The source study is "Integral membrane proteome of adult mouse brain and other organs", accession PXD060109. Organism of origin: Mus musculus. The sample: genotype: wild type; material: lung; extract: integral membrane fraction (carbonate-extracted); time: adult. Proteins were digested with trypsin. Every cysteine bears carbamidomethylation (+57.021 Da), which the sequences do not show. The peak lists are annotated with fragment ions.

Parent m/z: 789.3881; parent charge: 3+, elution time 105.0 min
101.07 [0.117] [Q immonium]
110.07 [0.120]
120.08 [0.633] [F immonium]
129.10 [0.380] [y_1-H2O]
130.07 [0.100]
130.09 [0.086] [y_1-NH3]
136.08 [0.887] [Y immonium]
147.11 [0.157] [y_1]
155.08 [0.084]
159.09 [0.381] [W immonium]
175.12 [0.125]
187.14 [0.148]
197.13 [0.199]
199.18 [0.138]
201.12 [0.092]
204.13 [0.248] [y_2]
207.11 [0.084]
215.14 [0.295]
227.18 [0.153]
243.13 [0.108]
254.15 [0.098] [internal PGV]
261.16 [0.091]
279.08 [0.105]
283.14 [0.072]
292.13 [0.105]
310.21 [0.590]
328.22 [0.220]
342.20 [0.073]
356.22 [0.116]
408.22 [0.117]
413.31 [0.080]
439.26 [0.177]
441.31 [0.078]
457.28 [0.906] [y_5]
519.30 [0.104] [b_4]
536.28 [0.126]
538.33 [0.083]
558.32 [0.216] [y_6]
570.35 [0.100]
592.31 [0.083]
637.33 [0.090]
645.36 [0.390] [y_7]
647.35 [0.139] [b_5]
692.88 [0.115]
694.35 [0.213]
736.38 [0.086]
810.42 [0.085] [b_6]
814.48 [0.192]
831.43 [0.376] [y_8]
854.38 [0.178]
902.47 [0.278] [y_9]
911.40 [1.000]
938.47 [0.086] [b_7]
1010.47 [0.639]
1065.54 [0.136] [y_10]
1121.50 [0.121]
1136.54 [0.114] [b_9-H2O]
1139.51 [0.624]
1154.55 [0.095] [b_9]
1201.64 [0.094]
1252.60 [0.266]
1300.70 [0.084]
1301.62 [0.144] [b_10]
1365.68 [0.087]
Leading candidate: KYNIQYQESFYAWSTPGVGK (high, 99%)
Modified residues: none
Molecular formula: C111H156N26O32
Theoretical neutral mass: 2365.1379 Da
Mass error: +1.9 ppm
Intensity explained: 44%
Backbone bonds with an ion: 13 of 19
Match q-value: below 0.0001
Source protein: Phospholipid-transporting ATPase ABCA3 (Abca3, Q8R420)
Species: Mus musculus
Measured neutral mass: 2365.142 Da
Order taken from the database: K1-I4, E8-S9, P16-V18